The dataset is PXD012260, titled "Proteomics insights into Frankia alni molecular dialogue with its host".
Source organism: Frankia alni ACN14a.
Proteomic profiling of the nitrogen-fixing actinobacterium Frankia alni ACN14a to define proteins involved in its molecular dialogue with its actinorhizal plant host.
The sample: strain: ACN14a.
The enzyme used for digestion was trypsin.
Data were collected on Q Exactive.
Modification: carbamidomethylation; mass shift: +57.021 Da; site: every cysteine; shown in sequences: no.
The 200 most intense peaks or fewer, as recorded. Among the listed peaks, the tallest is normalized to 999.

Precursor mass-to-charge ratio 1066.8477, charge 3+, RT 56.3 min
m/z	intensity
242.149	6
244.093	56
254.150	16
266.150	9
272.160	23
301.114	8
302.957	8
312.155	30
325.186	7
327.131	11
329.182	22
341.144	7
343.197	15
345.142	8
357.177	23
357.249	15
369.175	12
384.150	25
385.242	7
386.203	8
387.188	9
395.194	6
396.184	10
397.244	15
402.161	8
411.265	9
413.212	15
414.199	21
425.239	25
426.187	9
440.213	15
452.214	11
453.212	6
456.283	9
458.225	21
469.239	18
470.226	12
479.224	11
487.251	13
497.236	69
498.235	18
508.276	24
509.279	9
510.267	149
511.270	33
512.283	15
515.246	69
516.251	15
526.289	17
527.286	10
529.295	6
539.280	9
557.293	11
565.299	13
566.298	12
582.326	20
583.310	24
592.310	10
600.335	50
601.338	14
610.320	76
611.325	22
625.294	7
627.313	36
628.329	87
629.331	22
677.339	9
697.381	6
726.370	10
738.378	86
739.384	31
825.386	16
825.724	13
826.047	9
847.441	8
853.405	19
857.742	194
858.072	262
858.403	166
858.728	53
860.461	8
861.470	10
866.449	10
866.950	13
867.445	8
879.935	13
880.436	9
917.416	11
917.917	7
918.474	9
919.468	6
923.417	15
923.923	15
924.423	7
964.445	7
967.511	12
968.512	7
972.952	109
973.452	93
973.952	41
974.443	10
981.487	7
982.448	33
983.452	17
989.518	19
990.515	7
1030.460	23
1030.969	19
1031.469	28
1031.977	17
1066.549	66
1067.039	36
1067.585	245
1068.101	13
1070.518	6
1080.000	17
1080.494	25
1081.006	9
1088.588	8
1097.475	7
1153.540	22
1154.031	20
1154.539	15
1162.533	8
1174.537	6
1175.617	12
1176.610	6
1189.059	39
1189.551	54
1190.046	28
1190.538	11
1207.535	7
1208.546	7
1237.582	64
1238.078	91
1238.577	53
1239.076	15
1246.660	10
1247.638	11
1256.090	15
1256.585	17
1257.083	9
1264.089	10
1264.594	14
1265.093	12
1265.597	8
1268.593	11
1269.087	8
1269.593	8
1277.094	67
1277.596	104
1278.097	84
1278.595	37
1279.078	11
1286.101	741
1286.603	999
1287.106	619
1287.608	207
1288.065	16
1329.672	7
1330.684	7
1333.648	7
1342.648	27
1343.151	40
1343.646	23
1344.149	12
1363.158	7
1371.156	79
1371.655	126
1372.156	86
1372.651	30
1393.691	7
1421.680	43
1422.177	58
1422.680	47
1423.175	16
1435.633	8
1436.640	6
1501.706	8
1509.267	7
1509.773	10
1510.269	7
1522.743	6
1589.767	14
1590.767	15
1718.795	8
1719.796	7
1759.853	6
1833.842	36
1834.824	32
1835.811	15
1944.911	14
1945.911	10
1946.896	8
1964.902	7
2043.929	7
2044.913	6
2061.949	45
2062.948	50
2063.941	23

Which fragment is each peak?
510.27: y4, 625.29: y5, 738.38: y6, 853.41: y7, 982.45: y8, 1097.48: y9, 1501.71: y12, 923.42: y16++, 1944.91: y17, 972.95: y17++, 1030.46: y18++, 1080.00: y19++, 1153.54: y20++, 1189.06: y21++, 1237.58: y22++, 1286.10: y23++, 1342.65: y24++, 1371.16: y25++, 1421.68: y26++, 244.09: b3, 357.18: b4, 458.23: b5, 515.25: b6, 628.33: b7, 964.45: y8-H2O, 1277.09: y23-H2O++, 1333.65: y24-H2O++, 440.21: b5-H2O, 497.24: b6-H2O, 610.32: b7-H2O, 329.18: a4, 487.25: a6, 600.34: a7, 254.15: internal LTG-H2O, 266.15: internal PPA, 272.16: internal LTG, 345.14: internal GSAE, 385.24: internal LTGL, 387.19: internal GDLT, 627.31: internal PPAFVD, 629.33: internal PAFVDV, 498.24: b6-H2O 13C, 511.27: y4 13C, 516.25: b6 13C, 601.34: a7 13C, 611.33: b7-H2O 13C, 739.38: y6 13C, 923.92: y16++ 13C, 924.42: y16++ 13C2, 973.45: y17++ 13C, 973.95: y17++ 13C2, 983.45: y8 13C, 1030.97: y18++ 13C, 1031.47: y18++ 13C2, 1031.98: y18++ 13C3, 1080.49: y19++ 13C, 1189.55: y21++ 13C, 1190.05: y21++ 13C2, 1190.54: y21++ 13C3, 1238.08: y22++ 13C, 1238.58: y22++ 13C2, 1239.08: y22++ 13C3, 1277.60: y23-H2O++ 13C, 1278.10: y23-H2O++ 13C2, 1278.60: y23-H2O++ 13C3, 1286.60: y23++ 13C, 1287.11: y23++ 13C2, 1287.61: y23++ 13C3, 1343.15: y24++ 13C, 1343.65: y24++ 13C2, 1344.15: y24++ 13C3, 1371.66: y25++ 13C, 1372.16: y25++ 13C2, 1372.65: y25++ 13C3, 1422.18: y26++ 13C, 1422.68: y26++ 13C2, 1423.18: y26++ 13C3, 1945.91: y17 13C

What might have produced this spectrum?
AGDLTGLPPAFVDVGSAETFRDEDIDYATR (secure, 99%)